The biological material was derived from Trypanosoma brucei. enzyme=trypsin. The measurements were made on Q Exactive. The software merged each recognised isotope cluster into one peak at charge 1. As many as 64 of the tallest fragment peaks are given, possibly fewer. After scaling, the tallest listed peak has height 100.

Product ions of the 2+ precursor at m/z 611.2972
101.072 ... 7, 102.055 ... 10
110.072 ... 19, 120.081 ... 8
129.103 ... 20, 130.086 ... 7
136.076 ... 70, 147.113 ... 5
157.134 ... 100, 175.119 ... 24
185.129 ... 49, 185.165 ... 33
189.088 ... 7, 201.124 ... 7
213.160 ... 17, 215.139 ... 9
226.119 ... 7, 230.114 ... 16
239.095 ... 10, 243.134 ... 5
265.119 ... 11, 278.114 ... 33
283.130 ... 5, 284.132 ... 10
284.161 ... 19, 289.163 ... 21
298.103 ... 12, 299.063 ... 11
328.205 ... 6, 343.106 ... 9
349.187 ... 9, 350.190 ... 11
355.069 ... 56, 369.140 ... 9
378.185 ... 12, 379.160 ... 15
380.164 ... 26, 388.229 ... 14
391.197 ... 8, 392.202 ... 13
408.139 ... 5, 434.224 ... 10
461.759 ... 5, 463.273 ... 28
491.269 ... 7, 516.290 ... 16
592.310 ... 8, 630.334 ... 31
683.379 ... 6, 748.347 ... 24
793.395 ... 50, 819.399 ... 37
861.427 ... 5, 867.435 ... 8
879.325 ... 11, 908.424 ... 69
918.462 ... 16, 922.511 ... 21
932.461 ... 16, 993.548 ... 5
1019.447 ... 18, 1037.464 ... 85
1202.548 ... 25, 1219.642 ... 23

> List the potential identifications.
ALEDYNQVNR - 99%

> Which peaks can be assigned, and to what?
immonium Q	101.072
immonium E	102.055
immonium Y	136.076
a2	157.134
y1	175.119
b2	185.129
int. LE-CO	215.139
int. LE	243.134
int. YN	278.114
y2	289.163
y3	388.229
int. EDY	408.139
y4	516.290
y5	630.334
y6	793.395
y7	908.424
y8-H2O	1019.447
y8	1037.464

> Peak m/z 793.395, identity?
That peak, m/z 793.395, is y6: the last 6 residues (YNQVNR), charge 1+.

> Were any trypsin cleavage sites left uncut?
Zero.

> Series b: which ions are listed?
b2.

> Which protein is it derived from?
Stress-inducible protein STI1-like, putative (Tb10.70.2770, Q4FKQ3), residues 227 to 236.